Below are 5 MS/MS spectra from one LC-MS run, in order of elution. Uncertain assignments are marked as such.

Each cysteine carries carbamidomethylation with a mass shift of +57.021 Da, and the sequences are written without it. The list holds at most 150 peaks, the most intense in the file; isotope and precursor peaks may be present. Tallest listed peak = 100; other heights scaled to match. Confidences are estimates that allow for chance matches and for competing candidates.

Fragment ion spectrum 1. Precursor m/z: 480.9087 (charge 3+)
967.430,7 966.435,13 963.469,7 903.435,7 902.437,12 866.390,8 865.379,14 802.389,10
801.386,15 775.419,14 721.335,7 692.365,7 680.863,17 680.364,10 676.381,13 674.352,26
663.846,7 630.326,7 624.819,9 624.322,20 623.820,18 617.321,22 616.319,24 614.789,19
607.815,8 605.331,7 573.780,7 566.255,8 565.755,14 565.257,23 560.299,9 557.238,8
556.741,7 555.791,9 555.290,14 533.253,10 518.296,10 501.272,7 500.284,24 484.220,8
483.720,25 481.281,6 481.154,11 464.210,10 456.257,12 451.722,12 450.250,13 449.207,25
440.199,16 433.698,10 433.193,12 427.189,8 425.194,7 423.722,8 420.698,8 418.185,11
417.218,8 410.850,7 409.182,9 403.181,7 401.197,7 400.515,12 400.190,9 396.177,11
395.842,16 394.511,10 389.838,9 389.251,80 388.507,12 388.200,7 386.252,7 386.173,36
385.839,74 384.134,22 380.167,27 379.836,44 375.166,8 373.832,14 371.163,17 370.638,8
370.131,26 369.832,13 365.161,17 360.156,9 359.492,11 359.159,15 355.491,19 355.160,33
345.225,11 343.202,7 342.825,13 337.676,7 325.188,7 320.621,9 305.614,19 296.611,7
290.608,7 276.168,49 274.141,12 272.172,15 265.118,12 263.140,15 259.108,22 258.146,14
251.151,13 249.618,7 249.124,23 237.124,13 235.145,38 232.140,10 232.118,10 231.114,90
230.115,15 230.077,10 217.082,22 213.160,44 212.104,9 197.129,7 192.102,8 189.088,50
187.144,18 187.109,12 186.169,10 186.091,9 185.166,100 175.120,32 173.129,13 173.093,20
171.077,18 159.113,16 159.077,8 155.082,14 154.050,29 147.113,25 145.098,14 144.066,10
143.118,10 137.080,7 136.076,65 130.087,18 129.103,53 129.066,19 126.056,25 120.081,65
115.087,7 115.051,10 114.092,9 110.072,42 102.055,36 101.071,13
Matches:
  VLVYTGNEDM(ox)RK [0.99]
Modified residues: oxidation on M10; Calculated monoisotopic mass: 1439.7079 Da; Source protein: Protein disulfide isomerase-like 1-3 (PDIL1-3, Q8VX13); Precursor neutral mass: 1439.704 Da
Peaks accounted for:
ion	m/z
imm. E	102.055
y(1)-H2O	129.103
y(1)-NH3	130.087
imm. Y	136.076
imm. Y isotope	137.080
y(1)	147.113
a(2)	185.166
a(2) isotope	186.169
b(2)	213.160
y(4)-H2O++	274.141
y(3)-CH4SO	386.252
y(7)-CH4SO++	401.197
y(7)++	433.193
y(7)++ isotope	433.698
y(3)	450.250
y(8)-CH4SO++	451.722
y(8)++	483.720
y(8)++ isotope	484.220
y(9)-CH4SO++	533.253
y(9)-NH3++	556.741
y(9)-NH3++ isotope	557.238
y(9)++	565.257
y(9)++ isotope	565.755
y(9)++ 2nd isotope	566.255
y(10)++	614.789
y(5)-CH4SO	630.326
y(7)-CH4SO	801.386
y(7)-CH4SO isotope	802.389
y(7)	865.379
y(8)-CH4SO	902.437
y(8)-CH4SO isotope	903.435
y(8)	966.435
y(8) isotope	967.430

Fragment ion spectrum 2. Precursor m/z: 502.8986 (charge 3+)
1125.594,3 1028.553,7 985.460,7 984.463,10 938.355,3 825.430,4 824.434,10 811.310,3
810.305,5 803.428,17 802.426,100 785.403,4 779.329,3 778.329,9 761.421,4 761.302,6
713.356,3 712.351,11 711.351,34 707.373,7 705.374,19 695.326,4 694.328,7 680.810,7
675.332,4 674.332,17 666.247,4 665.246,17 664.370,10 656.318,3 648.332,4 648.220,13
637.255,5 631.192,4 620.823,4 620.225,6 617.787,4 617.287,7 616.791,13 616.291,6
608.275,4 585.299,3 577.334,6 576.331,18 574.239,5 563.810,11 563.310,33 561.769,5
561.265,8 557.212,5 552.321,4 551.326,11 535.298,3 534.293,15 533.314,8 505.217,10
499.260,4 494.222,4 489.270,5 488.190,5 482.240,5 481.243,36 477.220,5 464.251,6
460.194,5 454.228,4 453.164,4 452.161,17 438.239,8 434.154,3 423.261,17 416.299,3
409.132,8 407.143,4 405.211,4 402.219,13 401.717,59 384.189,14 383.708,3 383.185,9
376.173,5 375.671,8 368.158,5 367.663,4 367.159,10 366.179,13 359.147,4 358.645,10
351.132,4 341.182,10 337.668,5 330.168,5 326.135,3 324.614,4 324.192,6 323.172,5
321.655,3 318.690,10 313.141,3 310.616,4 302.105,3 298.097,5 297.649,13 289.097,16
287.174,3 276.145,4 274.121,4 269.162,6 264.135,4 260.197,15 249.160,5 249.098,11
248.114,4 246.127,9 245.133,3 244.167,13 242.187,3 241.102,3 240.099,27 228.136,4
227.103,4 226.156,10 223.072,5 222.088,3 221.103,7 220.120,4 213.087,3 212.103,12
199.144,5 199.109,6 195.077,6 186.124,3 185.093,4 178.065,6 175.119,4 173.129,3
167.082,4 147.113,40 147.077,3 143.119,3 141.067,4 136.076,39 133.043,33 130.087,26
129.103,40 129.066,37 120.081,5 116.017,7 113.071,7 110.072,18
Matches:
  EQQHCICQYLK [0.99]
Modified residues: only the fixed ones; Calculated monoisotopic mass: 1505.6755 Da; Precursor neutral mass: 1505.674 Da
Peaks accounted for:
ion	m/z
imm. H	110.072
y(1)-H2O	129.103
y(1)-NH3	130.087
imm. C(cam)	133.043
imm. Y	136.076
y(1)	147.113
b(2)-H2O	240.099
b(2)-H2O isotope	241.102
y(2)-H2O	242.187
y(2)	260.197
int(QYL)	405.211
y(3)	423.261
int(CIC)	434.154
int(CQY)	452.161
int(CQY) isotope	453.164
b(4)-H2O	505.217
y(4)-NH3	534.293
y(4)-NH3 isotope	535.298
y(4)	551.326
y(8)++	561.265
y(8)++ isotope	561.769
b(5)-H2O	665.246
b(5)-H2O isotope	666.247
y(10)-NH3++	680.810
y(5)-NH3	694.328
y(5)-NH3 isotope	695.326
y(5)	711.351
y(5) isotope	712.351
y(5) 2nd isotope	713.356
b(6)-H2O	778.329
b(6)-H2O isotope	779.329
y(6)	824.434
y(6) isotope	825.430
b(7)-H2O	938.355
y(7)	984.463
y(7) isotope	985.460

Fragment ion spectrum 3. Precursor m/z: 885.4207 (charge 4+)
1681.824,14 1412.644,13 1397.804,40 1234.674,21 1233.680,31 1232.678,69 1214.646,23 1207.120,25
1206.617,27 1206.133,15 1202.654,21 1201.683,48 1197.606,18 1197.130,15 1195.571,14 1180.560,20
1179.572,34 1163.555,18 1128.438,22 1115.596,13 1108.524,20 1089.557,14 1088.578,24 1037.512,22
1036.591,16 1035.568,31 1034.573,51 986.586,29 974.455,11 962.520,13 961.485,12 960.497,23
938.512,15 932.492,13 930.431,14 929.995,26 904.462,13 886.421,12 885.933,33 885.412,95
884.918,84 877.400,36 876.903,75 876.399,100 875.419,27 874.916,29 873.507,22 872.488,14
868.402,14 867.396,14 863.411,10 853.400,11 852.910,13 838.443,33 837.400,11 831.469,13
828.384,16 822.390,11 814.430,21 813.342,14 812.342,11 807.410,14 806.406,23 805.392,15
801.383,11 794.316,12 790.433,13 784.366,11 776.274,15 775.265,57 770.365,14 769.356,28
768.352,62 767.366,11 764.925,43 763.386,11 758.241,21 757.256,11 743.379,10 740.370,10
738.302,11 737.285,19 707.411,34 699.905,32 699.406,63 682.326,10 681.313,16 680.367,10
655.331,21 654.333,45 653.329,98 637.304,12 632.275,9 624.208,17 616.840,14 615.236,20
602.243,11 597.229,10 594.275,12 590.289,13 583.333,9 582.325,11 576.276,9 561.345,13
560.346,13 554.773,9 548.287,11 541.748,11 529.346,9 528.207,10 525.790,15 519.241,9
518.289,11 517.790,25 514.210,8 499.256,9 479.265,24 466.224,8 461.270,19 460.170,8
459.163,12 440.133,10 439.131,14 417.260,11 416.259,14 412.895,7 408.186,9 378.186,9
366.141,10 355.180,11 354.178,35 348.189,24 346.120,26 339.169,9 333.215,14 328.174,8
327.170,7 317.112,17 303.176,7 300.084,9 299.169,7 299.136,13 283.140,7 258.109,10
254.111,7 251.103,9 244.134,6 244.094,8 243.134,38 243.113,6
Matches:
  SNDPNSCPQQPLMVTHPNM(ox)AAPTPVMFVLSNK [0.45]
  SNDPNSCPQQPLM(ox)VTHPNMAAPTPVMFVLSNK [0.45]
Precursor neutral mass: 3537.654 Da
Peaks accounted for under the best match:
ion	m/z
int(PNS)	299.136
b(3)-NH3	300.084
b(3)	317.112
y(3)	348.189
int(PQQ)	354.178
int(PQQ) isotope	355.180
int(VMF)	378.186
int(PNSC)	459.163
y(4)	461.270
int(CPQQ)	514.210
y(9)++	517.790
y(9)++ isotope	518.289
b(5)	528.207
y(5)	560.346
b(6)-H2O	597.229
b(6)	615.236
y(11)++	616.840
y(6)	707.411
b(7)-H2O	757.256
b(7)-NH3	758.241
b(7)	775.265
b(7) isotope	776.274
y(7)	838.443
y(9)	1034.573
y(9) isotope	1035.568
b(10)	1128.438
y(22)-H2O++	1197.130
y(22)-NH3++	1197.606
y(22)++	1206.133
y(11)-H2O	1214.646
y(11)	1232.678
y(11) isotope	1233.680
y(11) 2nd isotope	1234.674

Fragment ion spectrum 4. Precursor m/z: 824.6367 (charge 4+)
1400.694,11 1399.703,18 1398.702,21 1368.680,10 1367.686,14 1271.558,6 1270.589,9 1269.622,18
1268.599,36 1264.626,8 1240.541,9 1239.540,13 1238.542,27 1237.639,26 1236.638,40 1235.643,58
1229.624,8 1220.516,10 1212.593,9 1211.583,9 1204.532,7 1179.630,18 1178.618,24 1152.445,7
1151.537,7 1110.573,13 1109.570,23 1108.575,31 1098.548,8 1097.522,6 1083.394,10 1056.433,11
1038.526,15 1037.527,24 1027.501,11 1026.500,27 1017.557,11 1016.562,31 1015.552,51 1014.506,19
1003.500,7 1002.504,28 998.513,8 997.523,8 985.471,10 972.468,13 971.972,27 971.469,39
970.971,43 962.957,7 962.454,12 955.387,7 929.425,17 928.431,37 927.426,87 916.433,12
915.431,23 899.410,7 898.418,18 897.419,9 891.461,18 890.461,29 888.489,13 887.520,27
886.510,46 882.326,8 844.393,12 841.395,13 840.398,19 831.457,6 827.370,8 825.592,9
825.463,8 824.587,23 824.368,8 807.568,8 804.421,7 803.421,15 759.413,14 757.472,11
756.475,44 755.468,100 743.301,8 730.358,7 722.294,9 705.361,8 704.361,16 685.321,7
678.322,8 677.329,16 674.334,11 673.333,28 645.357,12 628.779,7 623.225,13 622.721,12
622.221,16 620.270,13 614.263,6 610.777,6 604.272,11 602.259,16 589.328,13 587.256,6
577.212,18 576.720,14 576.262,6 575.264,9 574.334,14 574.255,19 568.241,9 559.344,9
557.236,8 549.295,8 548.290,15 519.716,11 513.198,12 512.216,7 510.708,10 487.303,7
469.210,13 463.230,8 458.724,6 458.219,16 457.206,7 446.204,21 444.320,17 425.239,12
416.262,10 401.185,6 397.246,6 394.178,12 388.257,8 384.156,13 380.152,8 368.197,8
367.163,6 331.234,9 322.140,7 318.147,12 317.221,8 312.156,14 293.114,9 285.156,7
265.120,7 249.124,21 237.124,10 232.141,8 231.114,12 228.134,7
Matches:
  ADGTAGFSM(ox)TTLSVPGYQQVGNAVSYECAIGK [0.90]
Modified residues: oxidation on M9; Calculated monoisotopic mass: 3294.5173 Da; Source protein: VirK protein (PSPTO_2998, Q880Z8); Precursor neutral mass: 3294.518 Da
Peaks accounted for:
ion	m/z
int(QVG)	285.156
y(3)	317.221
int(PGY)	318.147
y(4)	388.257
int(LSVP)	397.246
int(PGYQ)	446.204
y(5)	548.290
y(5) isotope	549.295
b(7)-H2O	602.259
b(7)	620.270
int(PGYQQV)	673.333
int(PGYQQV) isotope	674.334
y(6)	677.329
y(7)	840.398
y(7) isotope	841.395
y(8)	927.426
y(8) isotope	928.431
b(10)	955.387
y(18)-NH3++	962.454
y(18)-NH3++ isotope	962.957
y(18)++	970.971
y(18)++ isotope	971.469
y(18)++ 2nd isotope	971.972
y(18)++ 3rd isotope	972.468
y(9)	1026.500
y(9) isotope	1027.501
b(11)	1056.433
y(10)	1097.522
y(11)	1211.583
y(23)-H2O++	1212.593
b(13)-H2O	1238.542
b(13)-H2O isotope	1239.540
b(13)-H2O 2nd isotope	1240.541
y(12)	1268.599
y(13)	1367.686
y(13) isotope	1368.680
Likely interfering peptide: FTYGYEMPVDILAK (2+), giving b(2) 249.124, y(3) 331.234, y(4) 444.320, b(4) 469.210, y(7) 755.468, y(8) 886.510, y(9) 1015.552, y(10) 1178.618, y(11) 1235.643, y(12) 1398.702

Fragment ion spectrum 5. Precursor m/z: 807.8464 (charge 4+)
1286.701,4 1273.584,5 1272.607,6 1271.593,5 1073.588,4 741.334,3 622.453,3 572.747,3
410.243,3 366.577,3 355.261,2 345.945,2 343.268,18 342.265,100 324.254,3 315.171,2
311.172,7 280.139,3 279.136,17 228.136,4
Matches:
  VQCTNTWWFVSCNYNSPGNWVGEYPY [0.60]
Precursor neutral mass: 3227.356 Da
Peaks accounted for:
ion	m/z
b(2)	228.136
y(2)	279.136
y(2) isotope	280.139

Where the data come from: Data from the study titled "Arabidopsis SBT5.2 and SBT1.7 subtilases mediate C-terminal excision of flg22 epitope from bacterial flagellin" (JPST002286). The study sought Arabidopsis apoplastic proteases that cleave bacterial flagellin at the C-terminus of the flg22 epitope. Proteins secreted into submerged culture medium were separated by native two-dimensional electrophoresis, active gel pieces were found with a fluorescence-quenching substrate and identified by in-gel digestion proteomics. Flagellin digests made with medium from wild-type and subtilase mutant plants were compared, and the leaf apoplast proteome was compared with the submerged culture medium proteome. The sample: organism: Arabidopsis thaliana; strain: Columbia; material: submerged culture medium; genotype: wild type; medium: B5 liquid medium with 1% sucrose; extract: Lys-C/trypsin digest. The protease here was trypsin. Acquired on Q Exactive with HCD.